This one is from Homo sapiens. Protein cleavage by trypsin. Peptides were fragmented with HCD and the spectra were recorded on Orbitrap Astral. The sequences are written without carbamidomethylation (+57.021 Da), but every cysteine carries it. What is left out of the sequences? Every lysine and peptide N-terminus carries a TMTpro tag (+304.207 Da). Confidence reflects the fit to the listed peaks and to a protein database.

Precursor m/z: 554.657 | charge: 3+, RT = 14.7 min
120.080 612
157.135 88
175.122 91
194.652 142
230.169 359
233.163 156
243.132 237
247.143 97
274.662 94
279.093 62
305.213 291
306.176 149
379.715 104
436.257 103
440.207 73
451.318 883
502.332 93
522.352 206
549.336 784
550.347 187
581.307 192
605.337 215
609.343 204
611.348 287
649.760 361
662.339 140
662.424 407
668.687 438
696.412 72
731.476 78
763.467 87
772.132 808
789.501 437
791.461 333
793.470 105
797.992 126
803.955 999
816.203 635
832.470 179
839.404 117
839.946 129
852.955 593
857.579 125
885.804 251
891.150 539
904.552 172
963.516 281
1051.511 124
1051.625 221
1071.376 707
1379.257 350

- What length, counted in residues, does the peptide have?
  The peptide is 8 residues long.

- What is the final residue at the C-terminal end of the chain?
  The residue is lysine (K).

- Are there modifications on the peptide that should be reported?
  Negative.

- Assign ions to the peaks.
  451.318 y1 +K; 611.348 y2 +C; 306.176 y2^2+; 379.715 y3^2+ +F; 436.257 b1 +M; 549.336 b2 +L; 662.424 b3 +L; 791.461 b4 +E; 904.552 b5 +L; 1051.625 b6 +F; 605.337 y7-NH3^2+; 763.467 a4; 120.080 F immonium; 305.213 whole tag

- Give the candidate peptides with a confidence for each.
  MLLELFCK
ID confidence: near certain, 99%

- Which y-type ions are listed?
  y1, y2 and y3.

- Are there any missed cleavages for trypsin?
  Missed sites: 0.